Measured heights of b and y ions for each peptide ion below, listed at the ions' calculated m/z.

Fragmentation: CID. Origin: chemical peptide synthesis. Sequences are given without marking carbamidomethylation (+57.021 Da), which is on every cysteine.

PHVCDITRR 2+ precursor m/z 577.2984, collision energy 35
175.119 26 y(1)
235.119 100 b(2)
305.126 1 b(5)^2+
331.220 2 y(2)
334.187 15 b(3)
410.708 3 y(6)^2+
412.192 1 b(7)^2+
432.268 6 y(3)
460.243 27 y(7)^2+
490.243 9 b(8)^2+
494.218 10 b(4)
528.772 49 y(8)^2+
545.352 98 y(4)
609.245 86 b(5)
660.379 10 y(5)
722.329 6 b(6)
820.409 13 y(6)
823.377 4 b(7)
919.478 14 y(7)
979.478 59 b(8)
1056.537 1 y(8)

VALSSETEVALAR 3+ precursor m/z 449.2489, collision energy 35
171.113 42 b(2)
175.119 6 y(1)
180.124 1 y(3)^2+
215.642 11 y(4)^2+
246.156 21 y(2)
265.176 19 y(5)^2+
284.197 10 b(3)
359.240 39 y(3)
371.229 24 b(4)
380.222 15 y(7)^2+
430.277 100 y(4)
444.743 3 y(8)^2+
458.261 1 b(5)
488.259 4 y(9)^2+
529.346 21 y(5)
531.775 13 y(10)^2+
587.304 7 b(6)
588.317 18 y(11)^2+
658.388 4 y(6)
688.351 2 b(7)
817.394 10 b(8)
888.479 3 y(8)
916.462 4 b(9)
987.499 1 b(10)

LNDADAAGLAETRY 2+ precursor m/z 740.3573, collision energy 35
228.134 3 b(2)
338.182 7 y(2)
343.161 7 b(3)
405.211 1 y(7)^2+
414.198 5 b(4)
439.230 28 y(3)
476.248 1 y(9)^2+
529.225 12 b(5)
533.762 1 y(10)^2+
568.273 40 y(4)
569.280 7 y(11)^2+
600.262 12 b(6)
626.794 4 y(12)^2+
639.310 75 y(5)
649.820 84 b(13)^2+
671.299 20 b(7)
683.815 2 y(13)^2+
728.321 4 b(8)
752.394 18 y(6)
809.415 100 y(7)
841.405 29 b(9)
880.452 51 y(8)
912.442 17 b(10)
951.489 32 y(9)
1041.485 15 b(11)
1066.516 28 y(10)
1137.553 11 y(11)
1142.532 5 b(12)
1252.580 16 y(12)
1298.634 1 b(13)
1366.623 1 y(13)

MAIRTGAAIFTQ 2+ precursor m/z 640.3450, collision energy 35
203.085 1 b(2)
248.124 15 y(2)
315.673 1 b(6)^2+
316.169 1 b(3)
351.192 1 b(7)^2+
395.193 44 y(3)
443.252 1 b(9)^2+
472.270 6 b(4)
508.277 10 y(4)
516.787 5 b(10)^2+
539.306 3 y(10)^2+
567.310 23 b(11)^2+
573.318 8 b(5)
574.825 5 y(11)^2+
579.314 10 y(5)
630.339 7 b(6)
650.351 1 y(6)
701.376 9 b(7)
707.372 3 y(7)
772.413 17 b(8)
808.420 5 y(8)
885.497 100 b(9)
964.521 4 y(9)
1032.566 38 b(10)
1077.605 1 y(10)
1133.614 22 b(11)
1148.642 1 y(11)

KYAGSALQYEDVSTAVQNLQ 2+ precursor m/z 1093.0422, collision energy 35
363.203 2 b(3)
374.203 3 y(3)
420.224 1 b(4)
502.262 14 y(4)
507.256 2 b(5)
556.275 1 b(10)^2+
578.293 5 b(6)
601.330 9 y(5)
663.322 1 b(12)^2+
672.367 4 y(6)
691.377 13 b(7)
757.362 1 b(14)^2+
773.415 8 y(7)
819.436 27 b(8)
842.415 5 b(16)^2+
860.447 27 y(8)
906.444 4 b(17)^2+
959.516 6 y(9)
963.466 19 b(18)^2+
982.499 16 b(9)
1020.008 100 b(19)^2+
1074.543 10 y(10)
1111.542 16 b(10)
1203.585 6 y(11)
1226.569 14 b(11)
1325.637 58 b(12)
1366.649 14 y(12)
1412.669 16 b(13)
1494.707 7 y(13)
1513.717 13 b(14)
1584.754 21 b(15)
1607.791 3 y(14)
1678.828 1 y(15)
1683.822 31 b(16)
1765.860 1 y(16)
1811.881 9 b(17)
1822.882 3 y(17)
1893.919 1 y(18)
1925.924 3 b(18)

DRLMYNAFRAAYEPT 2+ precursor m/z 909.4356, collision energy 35
272.135 1 b(2)
346.161 1 y(3)
385.219 1 b(3)
432.705 1 b(7)^2+
477.738 1 y(8)^2+
506.239 1 b(8)^2+
509.224 1 y(4)
513.256 1 y(9)^2+
516.260 1 b(4)
570.278 1 y(10)^2+
584.290 4 b(9)^2+
619.809 1 b(10)^2+
651.298 1 y(6)
655.327 2 b(11)^2+
679.323 2 b(5)
717.330 1 y(12)^2+
736.859 4 b(12)^2+
793.366 6 b(6)
801.380 64 b(13)^2+
807.400 1 y(7)
849.906 4 b(14)^2+
851.922 100 y(14)^2+
864.403 2 b(7)
954.468 1 y(8)
1011.472 2 b(8)
1025.505 2 y(9)
1139.548 2 y(10)
1167.573 1 b(9)
1238.610 1 b(10)
1302.611 2 y(11)
1309.647 1 b(11)
1433.652 1 y(12)
1472.710 1 b(12)
1546.736 3 y(13)
1601.753 1 b(13)

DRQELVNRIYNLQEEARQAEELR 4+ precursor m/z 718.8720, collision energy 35
209.126 1 y(3)^2+
265.122 1 b(4)^2+
272.135 3 b(2)
288.203 57 y(2)
301.167 1 y(7)^3+
309.166 1 y(5)^2+
367.860 1 y(9)^3+
371.198 4 b(6)^2+
373.196 1 y(6)^2+
375.544 1 b(9)^3+
400.194 2 b(3)
417.246 10 y(3)
428.220 1 b(7)^2+
429.898 1 b(10)^3+
451.246 1 y(7)^2+
453.560 1 y(11)^3+
491.255 1 y(12)^3+
505.607 1 b(12)^3+
506.270 10 b(8)^2+
529.237 15 b(4)
529.269 15 y(13)^3+
546.288 5 y(4)
548.294 1 b(13)^3+
551.286 14 y(9)^2+
562.812 1 b(9)^2+
583.624 1 y(14)^3+
591.308 2 b(14)^3+
615.807 3 y(10)^2+
617.325 9 y(5)
621.318 1 y(15)^3+
634.322 3 b(15)^3+
642.321 13 b(5)
644.344 5 b(10)^2+
673.352 3 y(16)^3+
679.837 17 y(11)^2+
701.365 10 b(11)^2+
710.035 6 b(17)^3+
736.379 8 y(12)^2+
741.389 7 b(6)
744.389 16 y(18)^3+
745.384 17 y(6)
752.721 4 b(18)^3+
757.907 7 b(12)^2+
776.400 9 b(19)^3+
782.084 40 y(19)^3+
793.400 14 y(13)^2+
821.937 14 b(13)^2+
825.098 100 y(20)^3+
855.432 4 b(7)
867.784 29 y(21)^3+
874.932 16 y(14)^2+
886.458 34 b(14)^2+
900.123 28 b(22)^3+
919.818 2 y(22)^3+
931.474 21 y(15)^2+
950.979 81 b(15)^2+
972.522 4 y(8)
986.498 6 b(16)^2+
1009.524 1 y(16)^2+
1011.533 1 b(8)
1064.548 1 b(17)^2+
1066.546 1 y(17)^2+
1101.565 1 y(9)
1124.617 1 b(9)
1128.578 1 b(18)^2+
1164.096 1 b(19)^2+
1172.622 1 y(19)^2+
1228.617 1 b(20)^2+
1230.607 1 y(10)
1287.680 1 b(10)
1293.139 1 b(21)^2+
1349.681 1 b(22)^2+
1358.666 1 y(11)
1379.223 1 y(22)^2+
1401.723 1 b(11)
1514.807 1 b(12)

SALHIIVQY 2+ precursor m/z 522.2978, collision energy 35
159.076 1 b(2)
182.081 39 y(1)
205.113 1 b(4)^2+
272.160 1 b(3)
310.140 34 y(2)
318.197 1 b(6)^2+
367.732 7 b(7)^2+
409.208 37 y(3)
409.219 37 b(4)
431.761 86 b(8)^2+
443.263 1 y(7)^2+
522.292 1 y(4)
522.303 1 b(5)
635.376 50 y(5)
635.388 50 b(6)
734.456 79 b(7)
772.435 1 y(6)
862.515 100 b(8)
885.519 1 y(7)

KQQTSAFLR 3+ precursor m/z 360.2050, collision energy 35
129.084 33 b(2)^2+
144.605 1 y(2)^2+
175.119 6 y(1)
193.113 1 b(3)^2+
218.139 40 y(3)^2+
243.637 37 b(4)^2+
253.658 23 y(4)^2+
257.161 2 b(2)
287.153 46 b(5)^2+
288.203 46 y(2)
297.174 8 y(5)^2+
322.672 25 b(6)^2+
347.698 6 y(6)^2+
385.219 4 b(3)
396.206 17 b(7)^2+
435.271 100 y(3)
452.748 4 b(8)^2+
486.267 8 b(4)
506.309 87 y(4)
573.299 13 b(5)
593.341 9 y(5)
644.336 12 b(6)
791.405 1 b(7)